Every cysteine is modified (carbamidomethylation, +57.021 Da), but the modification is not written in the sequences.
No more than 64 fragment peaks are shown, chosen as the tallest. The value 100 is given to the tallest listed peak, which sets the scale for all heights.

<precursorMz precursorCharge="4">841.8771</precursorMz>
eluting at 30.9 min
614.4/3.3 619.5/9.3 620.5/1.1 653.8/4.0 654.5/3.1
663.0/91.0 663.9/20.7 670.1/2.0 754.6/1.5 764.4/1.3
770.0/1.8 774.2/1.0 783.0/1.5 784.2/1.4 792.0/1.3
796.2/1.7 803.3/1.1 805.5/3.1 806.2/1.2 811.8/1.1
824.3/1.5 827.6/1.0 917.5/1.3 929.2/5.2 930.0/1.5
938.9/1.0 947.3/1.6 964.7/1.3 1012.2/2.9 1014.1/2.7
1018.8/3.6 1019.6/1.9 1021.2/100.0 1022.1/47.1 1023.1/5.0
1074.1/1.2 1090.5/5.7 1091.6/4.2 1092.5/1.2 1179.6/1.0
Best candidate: no reliable match
Observed mass: 3363.479 Da

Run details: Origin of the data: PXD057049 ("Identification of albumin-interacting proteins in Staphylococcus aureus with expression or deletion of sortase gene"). The sample was sourced from Staphylococcus aureus. Sample details: genotype: wild type; treatment: albumin bait; extract: albumin pull-down. The digestion used trypsin. Acquisition: CID on LTQ Orbitrap Elite. Fragment tolerance: 0.5 m/z.